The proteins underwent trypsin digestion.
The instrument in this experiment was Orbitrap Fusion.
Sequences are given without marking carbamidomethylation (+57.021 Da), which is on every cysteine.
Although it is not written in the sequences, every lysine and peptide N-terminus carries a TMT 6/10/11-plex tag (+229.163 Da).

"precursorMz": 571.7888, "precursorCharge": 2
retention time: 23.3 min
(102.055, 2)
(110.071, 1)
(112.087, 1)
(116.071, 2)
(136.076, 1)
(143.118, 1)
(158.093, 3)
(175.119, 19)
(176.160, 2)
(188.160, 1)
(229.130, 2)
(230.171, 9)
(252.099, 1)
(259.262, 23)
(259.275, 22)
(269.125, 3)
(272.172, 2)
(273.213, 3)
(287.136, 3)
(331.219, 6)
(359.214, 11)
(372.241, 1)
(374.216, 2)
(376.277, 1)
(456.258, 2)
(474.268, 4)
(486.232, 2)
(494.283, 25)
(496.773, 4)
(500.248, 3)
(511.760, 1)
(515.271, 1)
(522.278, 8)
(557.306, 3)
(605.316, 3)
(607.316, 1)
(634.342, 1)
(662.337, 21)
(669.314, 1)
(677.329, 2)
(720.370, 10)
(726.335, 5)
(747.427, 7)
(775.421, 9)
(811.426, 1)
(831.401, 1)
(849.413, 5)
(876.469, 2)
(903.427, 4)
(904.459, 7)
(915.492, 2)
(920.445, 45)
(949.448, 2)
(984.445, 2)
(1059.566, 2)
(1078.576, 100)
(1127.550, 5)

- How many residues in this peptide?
  Length: 7 residues.

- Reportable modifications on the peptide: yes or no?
  Affirmative: oxidation on M3.

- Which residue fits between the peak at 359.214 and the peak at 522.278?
  The gap amounts to 163.064; the matching residue is tyrosine (Y) at residue mass 163.063.

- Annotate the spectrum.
  494.283 = a2, 662.337 = b4-CH4SO, 175.119 = y1, 359.214 = b1, 720.370 = y6-CH4SO, 230.171 = cleaved tag, 775.421 = b5-CH4SO, 522.278 = b2, 904.459 = b6-CH4SO, 331.219 = a1, 726.335 = b4, 474.268 = y4, 287.136 = y2-NH3, 557.306 = y5-CH4SO, 605.316 = b3-CH4SO, 158.093 = y1-NH3, 456.258 = y4-H2O, 102.055 = E immonium, 136.076 = Y immonium, 669.314 = b3, 112.087 = R-NH3 immonium

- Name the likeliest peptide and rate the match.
  EYM(ox)GIER, 98%

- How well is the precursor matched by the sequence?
  That is an error of -0.9 ppm, since the calculated m/z is 571.7893.

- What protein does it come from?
  Peroxiredoxin Bcp (ygaF, Q796Y8), residues 114 to 120.

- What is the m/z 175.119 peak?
  The ion at m/z 175.119 is y1, corresponding to the last residue (R), charge 1+.

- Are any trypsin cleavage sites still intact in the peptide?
  No missed sites.